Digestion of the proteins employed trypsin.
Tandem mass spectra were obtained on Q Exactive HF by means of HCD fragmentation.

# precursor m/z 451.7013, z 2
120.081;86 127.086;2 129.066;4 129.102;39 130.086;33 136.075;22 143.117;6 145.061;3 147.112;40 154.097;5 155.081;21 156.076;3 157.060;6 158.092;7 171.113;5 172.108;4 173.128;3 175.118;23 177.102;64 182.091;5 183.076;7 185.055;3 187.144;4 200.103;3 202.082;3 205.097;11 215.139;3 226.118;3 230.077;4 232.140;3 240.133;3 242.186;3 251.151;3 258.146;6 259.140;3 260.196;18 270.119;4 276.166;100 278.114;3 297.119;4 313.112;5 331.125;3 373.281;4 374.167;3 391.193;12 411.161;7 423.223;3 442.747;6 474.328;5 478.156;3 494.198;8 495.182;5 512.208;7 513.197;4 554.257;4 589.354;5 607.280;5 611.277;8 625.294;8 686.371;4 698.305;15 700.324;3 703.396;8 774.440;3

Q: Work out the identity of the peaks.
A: 175.118 is y1, 276.166 is y2, 391.193 is y3, 554.257 is y4, 611.277 is y5, 698.305 is y6, 205.097 is b2, 512.208 is b5, 158.092 is y1-NH3, 259.140 is y2-NH3, 374.167 is y3-NH3, 494.198 is b5-H2O, 177.102 is a2, 145.061 is int(SG), 120.081 is F immonium, 136.075 is Y immonium

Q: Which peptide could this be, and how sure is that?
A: GFSGYN[+0.9840]TR
Estimated confidence: 99%